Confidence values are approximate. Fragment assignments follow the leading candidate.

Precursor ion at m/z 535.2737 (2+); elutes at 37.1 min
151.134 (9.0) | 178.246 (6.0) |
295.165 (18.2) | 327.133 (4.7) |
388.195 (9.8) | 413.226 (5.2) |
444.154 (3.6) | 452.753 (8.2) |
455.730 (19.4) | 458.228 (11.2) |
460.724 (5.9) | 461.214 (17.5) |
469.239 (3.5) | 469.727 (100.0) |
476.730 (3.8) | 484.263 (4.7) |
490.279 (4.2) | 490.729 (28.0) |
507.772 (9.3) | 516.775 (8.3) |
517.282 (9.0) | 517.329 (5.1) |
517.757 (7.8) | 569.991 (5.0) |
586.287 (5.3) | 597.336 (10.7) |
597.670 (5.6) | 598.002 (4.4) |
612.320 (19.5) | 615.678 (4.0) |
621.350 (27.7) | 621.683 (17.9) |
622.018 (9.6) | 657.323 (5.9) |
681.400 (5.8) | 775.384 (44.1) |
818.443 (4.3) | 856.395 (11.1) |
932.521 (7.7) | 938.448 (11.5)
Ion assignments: 295.165 y2, 458.228 y3, 586.287 y4, 657.323 y5, 413.226 b4, 484.263 b5, 612.320 b6, 775.384 b7, 388.195 b7^2+, 938.448 b8, 469.727 b8^2+, 460.724 b8-H2O^2+, 461.214 b8-NH3^2+, 327.133 int(YY)
Putative peptide: NRAAAQYYL 99%
Monoisotopic mass: 1068.5352 Da; Mass error: -2.2 ppm; Bond coverage: 5 of 8; Protein: Tetratricopeptide repeat protein 4 (TTC4, O95801); Organism: Homo sapiens; Residues whose order the peaks leave open: N1-A4

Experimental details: The origin of the sample is Homo sapiens. Experimental condition: material: CD34-enriched hematopoietic progenitor cells from mobilized blood; clinical group: benign (no hematological malignancy); extract: HLA class I peptides (W6/32 immunoaffinity); method: nano-LC-MS/MS, Orbitrap Fusion Lumos, CID, positive. These are peptides measured without any protease digest. Fragmentation mode: CID.